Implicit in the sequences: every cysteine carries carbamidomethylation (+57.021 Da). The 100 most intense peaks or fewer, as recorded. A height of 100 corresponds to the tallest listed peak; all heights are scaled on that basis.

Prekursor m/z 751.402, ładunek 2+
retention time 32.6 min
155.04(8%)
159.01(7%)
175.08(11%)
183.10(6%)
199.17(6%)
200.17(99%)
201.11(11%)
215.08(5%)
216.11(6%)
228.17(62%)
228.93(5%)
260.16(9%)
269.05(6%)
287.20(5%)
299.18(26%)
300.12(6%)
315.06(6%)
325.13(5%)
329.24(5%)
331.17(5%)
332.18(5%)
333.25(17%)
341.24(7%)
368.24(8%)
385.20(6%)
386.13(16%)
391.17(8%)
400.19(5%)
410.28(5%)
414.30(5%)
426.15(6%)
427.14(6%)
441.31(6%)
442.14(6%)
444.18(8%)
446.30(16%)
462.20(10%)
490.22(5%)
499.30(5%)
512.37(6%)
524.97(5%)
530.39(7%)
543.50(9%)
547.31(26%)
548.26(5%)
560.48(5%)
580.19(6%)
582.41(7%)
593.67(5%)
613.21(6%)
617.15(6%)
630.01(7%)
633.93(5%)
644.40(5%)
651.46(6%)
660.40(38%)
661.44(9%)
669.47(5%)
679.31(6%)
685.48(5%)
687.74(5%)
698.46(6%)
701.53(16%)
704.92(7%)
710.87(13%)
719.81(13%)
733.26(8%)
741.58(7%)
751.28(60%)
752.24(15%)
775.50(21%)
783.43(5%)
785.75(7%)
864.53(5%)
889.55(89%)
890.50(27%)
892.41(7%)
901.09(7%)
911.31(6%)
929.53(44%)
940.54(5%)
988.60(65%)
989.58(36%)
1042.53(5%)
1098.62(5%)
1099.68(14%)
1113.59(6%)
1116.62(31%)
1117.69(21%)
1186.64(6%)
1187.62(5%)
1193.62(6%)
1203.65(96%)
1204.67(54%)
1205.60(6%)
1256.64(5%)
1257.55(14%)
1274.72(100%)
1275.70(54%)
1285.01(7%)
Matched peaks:
  175.08 y1 +R
  333.25 y3 +SA
  446.30 y4 +I
  547.31 y5 +T
  660.40 y6 +I
  775.50 y7 +D
  889.55 y8 +N
  988.60 y9 +V
  1116.62 y10 +Q
  1203.65 y11 +S
  1274.72 y12 +A
  228.17 b2 +NI
  299.18 b3 +A
  386.13 b4 +S
  530.39 y5-NH3
  1098.62 y10-H2O
  1099.68 y10-NH3
  1186.64 y11-NH3
  368.24 b4-H2O
  200.17 a2
  548.26 y5 13C
  661.44 y6 13C
  890.50 y8 13C
  989.58 y9 13C
  1117.69 y10 13C
  1187.62 y11-NH3 13C
  1204.67 y11 13C
  1275.70 y12 13C
Proposed sequence: NIASQVNDITISAR (firm, 99%)
Modified residues: none
Calculated monoisotopic mass: 1500.7896 Da
Bond coverage: 11 of 13
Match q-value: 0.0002
Precursor neutral mass: 1500.789 Da
Stretches of unproven order: N1-I2, S12-A13

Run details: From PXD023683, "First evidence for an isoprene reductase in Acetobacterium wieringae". Recorded for this sample: organism: enrichment culture (Acetobacterium wieringae and Comamonas sp.); material: cells; medium: H2/bicarbonate minimal medium; treatment: isoprene; time: 10 days. Proteins were digested with trypsin. Setup: Orbitrap Fusion Lumos, HCD. The fragment scans are low resolution (about ±0.5 m/z).